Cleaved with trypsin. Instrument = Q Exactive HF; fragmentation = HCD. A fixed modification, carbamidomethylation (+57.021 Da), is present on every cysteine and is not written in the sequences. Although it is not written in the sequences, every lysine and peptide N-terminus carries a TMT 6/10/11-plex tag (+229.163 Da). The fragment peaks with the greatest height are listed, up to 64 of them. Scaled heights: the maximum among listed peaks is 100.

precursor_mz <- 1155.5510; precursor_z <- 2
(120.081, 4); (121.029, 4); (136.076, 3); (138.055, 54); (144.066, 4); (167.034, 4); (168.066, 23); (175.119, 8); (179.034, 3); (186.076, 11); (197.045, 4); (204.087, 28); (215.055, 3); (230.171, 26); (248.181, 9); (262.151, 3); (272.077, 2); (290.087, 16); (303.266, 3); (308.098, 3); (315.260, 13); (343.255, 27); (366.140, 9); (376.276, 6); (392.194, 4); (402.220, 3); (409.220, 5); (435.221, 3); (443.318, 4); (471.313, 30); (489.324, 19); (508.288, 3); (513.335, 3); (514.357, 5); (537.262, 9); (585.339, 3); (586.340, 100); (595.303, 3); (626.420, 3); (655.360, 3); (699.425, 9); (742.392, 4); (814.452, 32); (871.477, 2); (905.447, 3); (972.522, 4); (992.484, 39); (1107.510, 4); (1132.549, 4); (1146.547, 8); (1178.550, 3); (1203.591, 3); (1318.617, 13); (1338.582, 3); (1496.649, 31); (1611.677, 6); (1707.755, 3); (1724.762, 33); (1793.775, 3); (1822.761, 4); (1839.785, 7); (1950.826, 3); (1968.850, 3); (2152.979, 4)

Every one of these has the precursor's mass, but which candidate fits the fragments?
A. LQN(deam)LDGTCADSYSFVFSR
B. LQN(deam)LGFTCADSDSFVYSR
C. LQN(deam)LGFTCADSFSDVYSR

Option A.

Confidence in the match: 0.99
Labelled peaks: 120.081 -> immonium F, 136.076 -> immonium Y, 175.119 -> y1, 230.171 -> intact tag, 262.151 -> y2, 315.260 -> a1, 343.255 -> b1, 392.194 -> y3-NH3, 409.220 -> y3, 443.318 -> a2, 471.313 -> b2, 508.288 -> y4, 586.340 -> b3, 655.360 -> y5, 699.425 -> b4, 742.392 -> y6, 814.452 -> b5, 871.477 -> b6, 905.447 -> y7, 972.522 -> b7, 992.484 -> y8, 1107.510 -> y9, 1132.549 -> b8, 1146.547 -> p-H2O²⁺, 1178.550 -> y10, 1203.591 -> b9, 1318.617 -> b10, 1338.582 -> y11, 1496.649 -> y13, 1611.677 -> y14, 1724.762 -> y15, 1822.761 -> y16-NH3, 1839.785 -> y16, 1950.826 -> y17-NH3